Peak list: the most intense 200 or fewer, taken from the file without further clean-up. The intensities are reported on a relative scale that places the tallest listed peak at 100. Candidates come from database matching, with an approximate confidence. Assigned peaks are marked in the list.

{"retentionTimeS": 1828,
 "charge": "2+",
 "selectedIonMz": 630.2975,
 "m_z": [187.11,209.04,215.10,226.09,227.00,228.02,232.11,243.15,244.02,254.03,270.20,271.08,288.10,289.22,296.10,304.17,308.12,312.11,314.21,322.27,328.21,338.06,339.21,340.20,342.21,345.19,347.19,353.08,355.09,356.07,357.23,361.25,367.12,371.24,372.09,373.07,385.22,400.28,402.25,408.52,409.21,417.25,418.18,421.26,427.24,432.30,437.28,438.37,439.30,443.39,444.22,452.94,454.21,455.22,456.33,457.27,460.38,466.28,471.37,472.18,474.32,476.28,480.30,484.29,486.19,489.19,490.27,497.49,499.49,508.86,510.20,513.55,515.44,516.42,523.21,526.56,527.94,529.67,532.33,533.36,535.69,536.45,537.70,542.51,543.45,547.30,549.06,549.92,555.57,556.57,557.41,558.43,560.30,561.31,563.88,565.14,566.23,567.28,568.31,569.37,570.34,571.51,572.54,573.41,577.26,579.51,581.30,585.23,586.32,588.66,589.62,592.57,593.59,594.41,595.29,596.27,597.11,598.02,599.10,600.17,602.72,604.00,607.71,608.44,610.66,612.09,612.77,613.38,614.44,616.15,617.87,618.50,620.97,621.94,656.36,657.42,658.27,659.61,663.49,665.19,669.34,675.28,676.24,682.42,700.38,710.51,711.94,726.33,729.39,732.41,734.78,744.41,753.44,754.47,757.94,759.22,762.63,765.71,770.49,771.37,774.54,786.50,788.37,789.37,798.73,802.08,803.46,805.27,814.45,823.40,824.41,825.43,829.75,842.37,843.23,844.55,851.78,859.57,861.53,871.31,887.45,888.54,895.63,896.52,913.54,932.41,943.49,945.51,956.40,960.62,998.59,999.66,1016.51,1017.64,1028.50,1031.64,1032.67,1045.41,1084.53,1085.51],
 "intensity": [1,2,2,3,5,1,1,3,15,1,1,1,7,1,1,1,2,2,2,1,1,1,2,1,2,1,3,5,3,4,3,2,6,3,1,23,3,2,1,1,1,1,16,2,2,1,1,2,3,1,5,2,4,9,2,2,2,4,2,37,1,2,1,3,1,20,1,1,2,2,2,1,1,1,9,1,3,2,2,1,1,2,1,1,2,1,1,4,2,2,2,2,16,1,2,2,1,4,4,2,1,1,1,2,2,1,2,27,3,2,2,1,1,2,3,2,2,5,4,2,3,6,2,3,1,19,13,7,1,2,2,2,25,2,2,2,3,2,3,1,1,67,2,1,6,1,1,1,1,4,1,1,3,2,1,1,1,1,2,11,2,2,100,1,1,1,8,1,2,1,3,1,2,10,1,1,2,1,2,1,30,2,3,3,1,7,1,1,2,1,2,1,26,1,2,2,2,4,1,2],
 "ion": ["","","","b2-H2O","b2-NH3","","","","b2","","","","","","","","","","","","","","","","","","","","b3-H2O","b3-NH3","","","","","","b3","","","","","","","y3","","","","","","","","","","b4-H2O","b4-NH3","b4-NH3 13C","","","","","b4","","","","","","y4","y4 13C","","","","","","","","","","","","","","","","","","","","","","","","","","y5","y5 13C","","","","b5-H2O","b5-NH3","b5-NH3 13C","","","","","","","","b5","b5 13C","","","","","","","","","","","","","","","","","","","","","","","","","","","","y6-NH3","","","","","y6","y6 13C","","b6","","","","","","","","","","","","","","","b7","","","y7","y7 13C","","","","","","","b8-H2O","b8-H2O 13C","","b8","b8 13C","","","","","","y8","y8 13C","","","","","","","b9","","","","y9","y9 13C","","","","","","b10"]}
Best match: DQEVIDAANER
Chance of being right: 99%
Other possibilities: n/a
Modifications: none
Elemental formula: C50H82N16O22
Calculated mass: 1258.5790 Da
Precursor mass error: +1.2 ppm
Matched intensity: 55%
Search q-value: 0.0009
Order not fixed by the main ion series: D1-Q2

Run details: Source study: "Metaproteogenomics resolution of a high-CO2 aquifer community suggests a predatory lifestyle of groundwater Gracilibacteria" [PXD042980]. Metaproteogenomics of a high-CO2 cold-water geyser groundwater community enriched in Gracilibacteria, sampled over a 12-day time series. Groundwater was sequentially filtered onto 0.2-µm and 0.1-µm filters; metaproteomes were measured for a time series of 0.2-µm filters, pooled size fractions and a bulk 0.1-µm filter to infer Gracilibacteria lifestyle from expressed proteins. Experimental condition: organism: groundwater microbial community; material: filtered groundwater biomass; setting: high-CO2 cold-water geyser groundwater; extract: SDS protein extract, in-gel tryptic digest. Enzyme: trypsin. Fragment spectra were generated by CID and measured on LTQ Orbitrap Elite. The fragment scans are low resolution (about ±0.5 m/z).